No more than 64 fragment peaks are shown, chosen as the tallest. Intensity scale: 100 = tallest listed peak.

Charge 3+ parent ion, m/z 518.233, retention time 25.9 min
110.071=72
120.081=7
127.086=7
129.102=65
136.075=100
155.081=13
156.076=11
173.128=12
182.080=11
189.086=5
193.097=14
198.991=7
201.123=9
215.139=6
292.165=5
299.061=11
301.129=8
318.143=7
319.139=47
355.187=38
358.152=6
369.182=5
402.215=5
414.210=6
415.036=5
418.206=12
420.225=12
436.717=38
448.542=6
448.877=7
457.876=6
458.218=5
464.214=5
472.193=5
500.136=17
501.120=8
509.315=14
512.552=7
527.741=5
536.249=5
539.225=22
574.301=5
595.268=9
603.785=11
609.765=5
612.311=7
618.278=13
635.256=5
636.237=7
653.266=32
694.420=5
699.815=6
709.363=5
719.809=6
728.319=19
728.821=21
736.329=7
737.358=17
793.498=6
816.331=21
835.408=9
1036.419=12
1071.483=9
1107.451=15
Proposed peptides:
- PGYKAGYYNGYHY	very high
Modifications: none | Elemental formula: C75H93N17O20 | Calculated monoisotopic mass: 1551.6783 Da | Matched intensity: 58% | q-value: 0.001 | Observed mass: 1551.677 Da | Order not fixed by the main ion series: none
Peak labels:
182.080 → y1
319.139 → y2
539.225 → y4
653.266 → y5
816.331 → y6
1036.419 → y8
1107.451 → y9
618.278 → y10(2+)
699.815 → y11(2+)
728.319 → y12(2+)
155.081 → b2
318.143 → b3
574.301 → b6
737.358 → b7
369.182 → b7(2+)
1071.483 → b10
536.249 → b10(2+)
301.129 → y2-18
636.237 → y5-17
609.765 → y10-17(2+)
719.809 → y12-17(2+)
527.741 → b10-17(2+)
127.086 → a2
709.363 → a7
512.552 → parent-17(3+)
292.165 → YK internal
358.152 → GYH internal
420.225 → GYKA internal
472.193 → NGYH internal
110.071 → imm. H
136.075 → imm. Y
728.821 → y12(2+) isotope

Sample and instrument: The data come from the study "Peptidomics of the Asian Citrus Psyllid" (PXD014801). Sample organism: Diaphorina citri. Protease digestion: not performed. The instrument used was Orbitrap Fusion Lumos.